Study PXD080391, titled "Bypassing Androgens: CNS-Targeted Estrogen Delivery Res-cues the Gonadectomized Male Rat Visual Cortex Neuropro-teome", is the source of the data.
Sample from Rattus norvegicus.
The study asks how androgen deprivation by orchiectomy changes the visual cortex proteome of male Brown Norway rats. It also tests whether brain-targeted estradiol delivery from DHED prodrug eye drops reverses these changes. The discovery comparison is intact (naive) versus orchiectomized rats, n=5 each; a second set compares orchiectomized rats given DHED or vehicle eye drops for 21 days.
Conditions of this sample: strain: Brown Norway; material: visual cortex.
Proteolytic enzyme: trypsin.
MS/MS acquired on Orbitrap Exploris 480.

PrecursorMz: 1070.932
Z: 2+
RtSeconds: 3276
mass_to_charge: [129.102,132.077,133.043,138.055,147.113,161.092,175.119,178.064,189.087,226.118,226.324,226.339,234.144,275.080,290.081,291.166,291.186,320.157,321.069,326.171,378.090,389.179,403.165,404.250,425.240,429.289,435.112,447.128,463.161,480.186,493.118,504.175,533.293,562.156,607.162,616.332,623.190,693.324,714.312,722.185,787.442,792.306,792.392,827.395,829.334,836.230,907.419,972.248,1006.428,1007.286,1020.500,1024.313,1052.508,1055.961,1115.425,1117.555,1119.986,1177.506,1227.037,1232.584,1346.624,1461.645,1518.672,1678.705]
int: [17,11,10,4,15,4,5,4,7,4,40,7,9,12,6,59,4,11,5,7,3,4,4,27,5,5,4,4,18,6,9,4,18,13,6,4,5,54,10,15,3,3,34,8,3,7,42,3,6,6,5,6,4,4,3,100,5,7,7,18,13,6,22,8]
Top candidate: STNC[+57.0215]C[+57.0215]GDNDPIDVC[+57.0215]EIGSK 99%
Chemical formula: C82H133N25O36S3; Backbone bonds with an ion: 16 of 18; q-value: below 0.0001; Species: Rattus norvegicus
Identified fragments: y1-18 (129.102), imm C(cam) (133.043), y1 (147.113), a2 (161.092), b2 (189.087), y2 (234.144), internal-NC[+57.0215] (275.080), internal-C[+57.0215]E (290.081), y3 (291.166), internal-C[+57.0215]C[+57.0215] (321.069), internal-DPI (326.171), internal-C[+57.0215]C[+57.0215]G (378.090), internal-C[+57.0215]EI (403.165), y4 (404.250), internal-PIDV (425.240), internal-NC[+57.0215]C[+57.0215] (435.112), internal-C[+57.0215]GDN (447.128), b4 (463.161), internal-C[+57.0215]C[+57.0215]GD (493.118), internal-DVC[+57.0215]E (504.175), y5 (533.293), b5 (623.190), y6 (693.324), internal-PIDVC[+57.0215]E (714.312), y7 (792.392), y8 (907.419), b9-17 (1007.286), y9 (1020.500), b9 (1024.313), y10 (1117.555), y11 (1232.584), y12 (1346.624), y13 (1461.645), y14 (1518.672), y15 (1678.705)